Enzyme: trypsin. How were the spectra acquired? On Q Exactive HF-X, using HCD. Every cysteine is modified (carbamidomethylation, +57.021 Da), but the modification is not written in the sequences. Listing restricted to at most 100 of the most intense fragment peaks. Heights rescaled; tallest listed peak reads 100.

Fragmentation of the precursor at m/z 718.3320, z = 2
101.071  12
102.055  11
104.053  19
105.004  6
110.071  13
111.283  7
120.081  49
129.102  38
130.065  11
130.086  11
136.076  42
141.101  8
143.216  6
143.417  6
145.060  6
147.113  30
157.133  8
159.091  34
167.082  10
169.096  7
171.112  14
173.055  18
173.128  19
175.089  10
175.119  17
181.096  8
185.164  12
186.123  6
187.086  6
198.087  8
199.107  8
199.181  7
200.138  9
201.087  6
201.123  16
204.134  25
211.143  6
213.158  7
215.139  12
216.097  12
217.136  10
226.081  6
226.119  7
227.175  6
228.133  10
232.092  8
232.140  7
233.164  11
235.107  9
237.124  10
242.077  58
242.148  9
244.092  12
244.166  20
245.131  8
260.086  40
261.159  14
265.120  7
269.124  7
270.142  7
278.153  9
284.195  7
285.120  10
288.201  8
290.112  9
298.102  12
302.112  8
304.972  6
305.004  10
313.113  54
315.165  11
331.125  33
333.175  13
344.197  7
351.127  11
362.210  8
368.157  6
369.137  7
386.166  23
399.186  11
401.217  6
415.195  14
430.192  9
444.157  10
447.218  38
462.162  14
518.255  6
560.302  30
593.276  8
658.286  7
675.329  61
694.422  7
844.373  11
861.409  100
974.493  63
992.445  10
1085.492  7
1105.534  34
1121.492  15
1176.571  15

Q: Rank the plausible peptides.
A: DGSAMLWDLNEGK (high, 99%)

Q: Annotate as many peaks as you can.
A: 861.409 (y7) | 974.493 (y8) | 675.329 (y6) | 242.077 (b3-H2O) | 313.113 (b4-H2O) | 260.086 (b3) | 129.102 (y1-H2O) | 447.218 (y4) | 1105.534 (y9) | 159.091 (imm(W)) | 331.125 (b4) | 560.302 (y5) | 147.113 (y1) | 204.134 (y2) | 104.053 (imm(M)) | 173.055 (b2) | 1176.571 (y10) | 415.195 (int LWD) | 462.162 (b5) | 333.175 (y3) | 216.097 (int GSA) | 244.092 (int NE) | 315.165 (y3-H2O) | 130.086 (y1-NH3) | 102.055 (imm(E)) | 444.157 (b5-H2O) | 217.136 (int ML-CO) | 228.133 (int LN) | 200.138 (int LN-CO) | 430.192 (y4-NH3) | 198.087 (int GSA-H2O) | 302.112 (int WD) | 232.092 (a3) | 245.131 (int ML) | 145.060 (a2) | 226.081 (int NE-H2O) | 186.123 (y2-H2O)

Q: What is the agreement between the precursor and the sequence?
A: The deviation from the calculated m/z of 718.3297 is +3.1 ppm.

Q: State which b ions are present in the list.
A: b2, b3, b4 and b5.

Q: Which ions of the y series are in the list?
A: y1, y2, y3, y4, y5, y6, y7, y8, y9 and y10.